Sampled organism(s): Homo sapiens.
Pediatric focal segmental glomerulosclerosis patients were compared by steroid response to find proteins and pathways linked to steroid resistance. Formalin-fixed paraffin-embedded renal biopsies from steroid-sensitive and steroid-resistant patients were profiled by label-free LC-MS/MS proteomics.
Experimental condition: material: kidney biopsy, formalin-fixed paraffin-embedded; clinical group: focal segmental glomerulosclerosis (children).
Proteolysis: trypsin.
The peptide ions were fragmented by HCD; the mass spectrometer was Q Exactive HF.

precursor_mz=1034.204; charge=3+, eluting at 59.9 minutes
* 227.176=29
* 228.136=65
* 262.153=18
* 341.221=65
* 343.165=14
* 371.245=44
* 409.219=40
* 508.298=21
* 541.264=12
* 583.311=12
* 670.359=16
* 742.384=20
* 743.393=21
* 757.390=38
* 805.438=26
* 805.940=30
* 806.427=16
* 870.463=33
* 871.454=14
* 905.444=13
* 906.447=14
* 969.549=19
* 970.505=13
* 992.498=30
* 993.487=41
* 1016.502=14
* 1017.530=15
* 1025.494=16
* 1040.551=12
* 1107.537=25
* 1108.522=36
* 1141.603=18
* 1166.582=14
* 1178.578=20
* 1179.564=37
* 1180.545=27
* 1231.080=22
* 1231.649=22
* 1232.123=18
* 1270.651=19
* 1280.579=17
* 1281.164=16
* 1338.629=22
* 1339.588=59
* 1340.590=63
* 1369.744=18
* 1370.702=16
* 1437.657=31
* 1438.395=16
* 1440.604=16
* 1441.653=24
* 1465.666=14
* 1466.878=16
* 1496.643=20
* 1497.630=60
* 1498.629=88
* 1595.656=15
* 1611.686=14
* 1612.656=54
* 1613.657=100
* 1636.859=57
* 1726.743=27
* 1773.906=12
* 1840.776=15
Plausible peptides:
1) [Carbamidomethyl]-IGPSEVENALMEHPAVVETAVISSPDPVR (75%)
2) another sequence or form (25%)
Identified fragments:
* 227.176=29 <?>
* 228.136=65 <b2>
* 262.153=18 <?>
* 341.221=65 <?>
* 343.165=14 <int VEN>
* 371.245=44 <y3>
* 409.219=40 <?>
* 508.298=21 <?>
* 541.264=12 <b5>
* 583.311=12 <y5>
* 670.359=16 <y6>
* 742.384=20 <?>
* 743.393=21 <?>
* 757.390=38 <y7>
* 805.438=26 <?>
* 805.940=30 <?>
* 806.427=16 <?>
* 870.463=33 <y8>
* 871.454=14 <?>
* 905.444=13 <?>
* 906.447=14 <?>
* 969.549=19 <y9>
* 970.505=13 <?>
* 992.498=30 <?>
* 993.487=41 <?>
* 1016.502=14 <?>
* 1017.530=15 <y19++>
* 1025.494=16 <?>
* 1040.551=12 <?>
* 1107.537=25 <b21-NH3++>
* 1108.522=36 <?>
* 1141.603=18 <y11>
* 1166.582=14 <y22++>
* 1178.578=20 <?>
* 1179.564=37 <?>
* 1180.545=27 <b11-H2O>
* 1231.080=22 <?>
* 1231.649=22 <?>
* 1232.123=18 <?>
* 1270.651=19 <y12>
* 1280.579=17 <?>
* 1281.164=16 <?>
* 1338.629=22 <?>
* 1339.588=59 <?>
* 1340.590=63 <?>
* 1369.744=18 <y13>
* 1370.702=16 <?>
* 1437.657=31 <?>
* 1438.395=16 <?>
* 1440.604=16 <?>
* 1441.653=24 <?>
* 1465.666=14 <?>
* 1466.878=16 <?>
* 1496.643=20 <?>
* 1497.630=60 <?>
* 1498.629=88 <?>
* 1595.656=15 <?>
* 1611.686=14 <?>
* 1612.656=54 <?>
* 1613.657=100 <?>
* 1636.859=57 <y16>
* 1726.743=27 <?>
* 1773.906=12 <?>
* 1840.776=15 <?>